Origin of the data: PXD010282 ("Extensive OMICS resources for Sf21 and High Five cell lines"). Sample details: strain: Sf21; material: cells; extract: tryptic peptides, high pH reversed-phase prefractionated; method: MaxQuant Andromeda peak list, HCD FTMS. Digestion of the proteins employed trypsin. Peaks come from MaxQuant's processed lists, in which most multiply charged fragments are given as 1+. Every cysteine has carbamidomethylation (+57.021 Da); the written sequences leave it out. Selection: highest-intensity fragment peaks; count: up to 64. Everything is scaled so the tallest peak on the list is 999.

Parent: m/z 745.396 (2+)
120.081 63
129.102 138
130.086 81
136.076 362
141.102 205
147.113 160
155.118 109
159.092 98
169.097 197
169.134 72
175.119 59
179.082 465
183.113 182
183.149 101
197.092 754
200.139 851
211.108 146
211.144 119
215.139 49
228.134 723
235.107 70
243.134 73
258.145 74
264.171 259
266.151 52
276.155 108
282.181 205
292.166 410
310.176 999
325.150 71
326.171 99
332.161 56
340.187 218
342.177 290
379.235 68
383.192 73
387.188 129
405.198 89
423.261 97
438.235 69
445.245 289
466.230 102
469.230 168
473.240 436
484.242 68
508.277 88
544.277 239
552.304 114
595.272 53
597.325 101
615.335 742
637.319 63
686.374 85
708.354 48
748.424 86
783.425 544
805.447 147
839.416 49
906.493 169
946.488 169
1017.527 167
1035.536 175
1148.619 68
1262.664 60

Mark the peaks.
- 129.102: y1-H2O
- 130.086: y1-NH3
- 136.076: imm Y
- 147.113: y1
- 200.139: a2
- 211.108: b2-NH3
- 215.139: internal-IE-CO
- 228.134: b2
- 243.134: internal-IE
- 292.166: y2-H2O
- 310.176: y2
- 325.150: b3-NH3
- 326.171: internal-PVE
- 342.177: b3
- 383.192: internal-GPVE
- 423.261: y3
- 438.235: b4-NH3
- 552.304: y4
- 748.424: y6
- 805.447: y7
- 906.493: y8
- 1017.527: y9-H2O
- 1035.536: y9
- 1148.619: y10
- 1262.664: y11

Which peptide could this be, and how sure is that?
#1 NLNIETGPVEIYK (prob. 0.99)

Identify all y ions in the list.
y1, y2, y3, y4, y6, y7, y8, y9, y10 and y11.

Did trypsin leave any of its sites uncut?
No site was missed.